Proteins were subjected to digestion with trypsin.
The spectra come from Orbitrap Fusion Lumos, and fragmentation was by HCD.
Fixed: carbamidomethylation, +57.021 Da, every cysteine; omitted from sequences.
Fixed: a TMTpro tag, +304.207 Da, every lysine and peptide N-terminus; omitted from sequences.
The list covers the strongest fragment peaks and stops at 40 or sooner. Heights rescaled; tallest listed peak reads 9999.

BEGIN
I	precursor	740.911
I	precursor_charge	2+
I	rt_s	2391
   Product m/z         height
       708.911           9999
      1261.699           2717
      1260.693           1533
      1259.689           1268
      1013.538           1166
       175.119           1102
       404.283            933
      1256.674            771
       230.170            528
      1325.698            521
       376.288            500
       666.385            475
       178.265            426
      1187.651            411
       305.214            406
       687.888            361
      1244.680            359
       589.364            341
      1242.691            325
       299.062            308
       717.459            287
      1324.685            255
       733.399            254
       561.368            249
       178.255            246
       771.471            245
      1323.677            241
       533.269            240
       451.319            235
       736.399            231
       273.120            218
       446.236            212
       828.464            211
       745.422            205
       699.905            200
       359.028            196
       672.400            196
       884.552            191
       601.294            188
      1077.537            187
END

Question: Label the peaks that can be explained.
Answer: y1 at 175.119 | y4 at 446.236 | y5 at 533.269 | y7 at 745.422 | y10 at 1077.537 | b1 at 404.283 | b3 at 589.364 | b4 at 736.399 | y2-NH3 at 273.120 | y10-CH4SO at 1013.538 | b4-CH4SO at 672.400 | b5-CH4SO at 771.471 | b6-CH4SO at 884.552 | a1 at 376.288 | a3 at 561.368 | p-CH4SO 2+ at 708.911 | tag ion at 305.214

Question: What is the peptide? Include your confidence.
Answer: VGQM(+15.99)VISGVDR
Conf.: 0.99
Lower-ranked matches: none